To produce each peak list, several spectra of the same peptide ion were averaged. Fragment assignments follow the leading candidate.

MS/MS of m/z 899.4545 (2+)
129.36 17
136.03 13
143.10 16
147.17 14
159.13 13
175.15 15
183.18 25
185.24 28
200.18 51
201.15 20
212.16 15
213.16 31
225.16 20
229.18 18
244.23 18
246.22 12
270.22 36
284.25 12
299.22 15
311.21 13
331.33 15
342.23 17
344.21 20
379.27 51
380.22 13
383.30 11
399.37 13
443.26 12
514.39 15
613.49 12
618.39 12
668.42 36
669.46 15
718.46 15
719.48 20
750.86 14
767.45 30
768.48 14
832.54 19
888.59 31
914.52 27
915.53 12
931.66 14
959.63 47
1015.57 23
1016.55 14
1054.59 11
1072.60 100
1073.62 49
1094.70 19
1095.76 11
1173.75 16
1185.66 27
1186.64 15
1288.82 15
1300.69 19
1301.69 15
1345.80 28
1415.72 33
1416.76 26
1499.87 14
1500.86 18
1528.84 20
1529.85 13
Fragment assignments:
a(2)+ 143.10
y(1)+ 175.15
b(3)+ 270.22
y(3)+ 379.27
y(3)+ isotope 380.22
b(4)+ 383.30
b(6)+ 613.49
y(6)+ 668.42
y(6)+ isotope 669.46
y(7)+ 767.45
y(7)+ isotope 768.48
y(8)+ 914.52
y(8)+ isotope 915.53
y(9)+ 1015.57
y(9)+ isotope 1016.55
y(10)-H2O+ 1054.59
y(10)+ 1072.60
y(10)+ isotope 1073.62
y(11)+ 1185.66
y(11)+ isotope 1186.64
y(12)+ 1300.69
y(12)+ isotope 1301.69
y(13)+ 1415.72
y(13)+ isotope 1416.76
y(14)+ 1528.84
y(14)+ isotope 1529.85
Interpretation: VAVLDDLGTFVSSDGFR
Reliability: 99%
Mods: none | Formula: C80H124N20O27 | Explained intensity: 47% | Bonds covered: 11 of 16 | Stretches of unproven order: V1-V3, S12-D14, G15-F16

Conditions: Taxon: Zea mays. MS/MS fragmentation: HCD. MS2 resolution: low (0.5 m/z tolerance).